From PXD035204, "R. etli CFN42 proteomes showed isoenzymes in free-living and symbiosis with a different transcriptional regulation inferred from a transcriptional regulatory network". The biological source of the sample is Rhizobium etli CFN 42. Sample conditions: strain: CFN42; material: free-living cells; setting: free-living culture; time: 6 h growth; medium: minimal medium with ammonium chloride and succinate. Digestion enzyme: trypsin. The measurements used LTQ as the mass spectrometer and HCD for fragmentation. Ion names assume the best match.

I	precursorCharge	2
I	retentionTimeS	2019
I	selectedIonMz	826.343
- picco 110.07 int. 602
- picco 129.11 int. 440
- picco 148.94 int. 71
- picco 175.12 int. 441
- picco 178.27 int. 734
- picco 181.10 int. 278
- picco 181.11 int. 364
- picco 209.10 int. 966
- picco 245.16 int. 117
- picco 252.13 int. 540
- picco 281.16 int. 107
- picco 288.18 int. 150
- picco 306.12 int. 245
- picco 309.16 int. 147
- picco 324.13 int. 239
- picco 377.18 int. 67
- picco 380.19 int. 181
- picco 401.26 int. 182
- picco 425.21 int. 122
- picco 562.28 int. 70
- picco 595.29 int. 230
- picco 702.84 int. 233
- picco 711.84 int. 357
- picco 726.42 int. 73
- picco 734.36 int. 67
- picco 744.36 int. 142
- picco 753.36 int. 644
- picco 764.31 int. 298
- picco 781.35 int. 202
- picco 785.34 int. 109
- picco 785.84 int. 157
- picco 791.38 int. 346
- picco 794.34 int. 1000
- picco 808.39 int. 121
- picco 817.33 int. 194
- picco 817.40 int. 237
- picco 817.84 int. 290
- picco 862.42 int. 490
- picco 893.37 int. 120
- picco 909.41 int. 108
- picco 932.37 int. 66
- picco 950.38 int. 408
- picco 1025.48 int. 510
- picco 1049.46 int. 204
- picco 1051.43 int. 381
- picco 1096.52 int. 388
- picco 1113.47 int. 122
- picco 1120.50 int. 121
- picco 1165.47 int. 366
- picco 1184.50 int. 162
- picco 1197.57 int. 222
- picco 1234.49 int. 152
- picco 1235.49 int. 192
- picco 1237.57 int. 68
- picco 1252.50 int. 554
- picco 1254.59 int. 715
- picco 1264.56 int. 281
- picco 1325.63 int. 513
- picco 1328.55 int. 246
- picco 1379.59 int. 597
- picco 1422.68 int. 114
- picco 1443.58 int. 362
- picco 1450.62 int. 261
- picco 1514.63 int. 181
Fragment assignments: {"110.07": "imm. H", "175.12": "y1", "181.11": "a2", "209.10": "b2", "306.12": "b3-H2O", "324.13": "b3", "595.29": "y5", "781.35": "y7", "794.34": "precursor-CH4SO(2+)", "817.33": "precursor-H2O(2+)", "817.84": "precursor-NH3(2+)", "909.41": "y8", "1049.46": "y10-CH4SO", "1113.47": "y10", "1120.50": "y11-CH4SO", "1184.50": "y11", "1264.56": "y13-CH4SO", "1328.55": "y13", "1379.59": "y14-CH4SO", "1443.58": "y14", "1450.62": "y15-CH4SO", "1514.63": "y15"}
Peptide: HADGSAGM[+15.9949]QGEGTFDR 0.99
Theoretical neutral mass: 1650.6692 Da
Explained intensity: 40%
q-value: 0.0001
Observed mass: 1650.671 Da
Order not fixed by the main ion series: G4-S5, G7-M8, G10-E11, G12-D15